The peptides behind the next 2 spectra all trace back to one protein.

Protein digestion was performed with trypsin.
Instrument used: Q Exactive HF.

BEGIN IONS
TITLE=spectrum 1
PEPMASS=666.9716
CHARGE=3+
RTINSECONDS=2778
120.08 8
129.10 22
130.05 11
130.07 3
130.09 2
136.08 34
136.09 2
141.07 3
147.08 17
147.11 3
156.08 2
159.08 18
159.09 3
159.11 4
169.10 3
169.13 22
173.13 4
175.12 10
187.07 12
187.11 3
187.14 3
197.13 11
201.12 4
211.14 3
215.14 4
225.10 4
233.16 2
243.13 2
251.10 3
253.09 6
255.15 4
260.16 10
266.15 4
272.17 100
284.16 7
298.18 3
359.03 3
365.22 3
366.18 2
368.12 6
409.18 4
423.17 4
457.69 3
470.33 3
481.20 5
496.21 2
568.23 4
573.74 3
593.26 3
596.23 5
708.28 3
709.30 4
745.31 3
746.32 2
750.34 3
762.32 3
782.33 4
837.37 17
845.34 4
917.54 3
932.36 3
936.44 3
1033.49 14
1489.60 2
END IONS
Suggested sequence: DAYKDDHSVDIDDHILQ - secure
What each peak is: {"136.08": "immonium Y", "159.08": "a2", "147.08": "y1", "187.07": "b2", "130.05": "y1-17", "260.16": "y2", "368.12": "internal DDH", "481.20": "internal IDDH", "423.17": "b7^2", "845.34": "b7", "708.28": "b6", "573.74": "b10^2", "745.31": "b13^2", "457.69": "b8-18^2", "932.36": "b8", "593.26": "b5", "243.13": "y2-17", "366.18": "internal DHI", "1489.60": "b13"}

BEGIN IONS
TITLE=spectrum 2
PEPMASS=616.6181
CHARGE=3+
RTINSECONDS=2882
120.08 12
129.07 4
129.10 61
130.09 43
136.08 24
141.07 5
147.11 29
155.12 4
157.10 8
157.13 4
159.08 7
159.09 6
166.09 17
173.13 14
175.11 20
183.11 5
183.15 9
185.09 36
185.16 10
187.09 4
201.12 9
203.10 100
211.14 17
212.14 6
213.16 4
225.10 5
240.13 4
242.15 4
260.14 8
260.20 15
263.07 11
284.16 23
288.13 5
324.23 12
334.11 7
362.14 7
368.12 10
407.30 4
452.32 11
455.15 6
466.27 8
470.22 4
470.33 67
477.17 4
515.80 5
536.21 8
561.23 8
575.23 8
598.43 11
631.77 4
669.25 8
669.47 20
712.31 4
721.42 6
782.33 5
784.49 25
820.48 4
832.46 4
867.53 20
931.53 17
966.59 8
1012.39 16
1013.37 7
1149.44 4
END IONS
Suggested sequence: DDHSVDIDDHILQAAPS - secure
What each peak is: {"203.10": "y2", "185.09": "y2-18", "1012.39": "b9", "368.12": "b3", "575.23": "b10^2", "536.21": "b5-18", "669.25": "b6", "455.15": "b4", "782.33": "b7", "240.13": "internal AAP", "1149.44": "b10", "631.77": "b11^2"}

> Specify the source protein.
GPI anchored protein, putative (AFUB_066710, B0Y6F1, Aspergillus fumigatus).

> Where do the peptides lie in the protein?
DAYKDDHSVDIDDHILQ (243-259), DDHSVDIDDHILQAAPS (247-263).

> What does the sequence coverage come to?
They cover 2% of the protein, 21 of its 980 residues.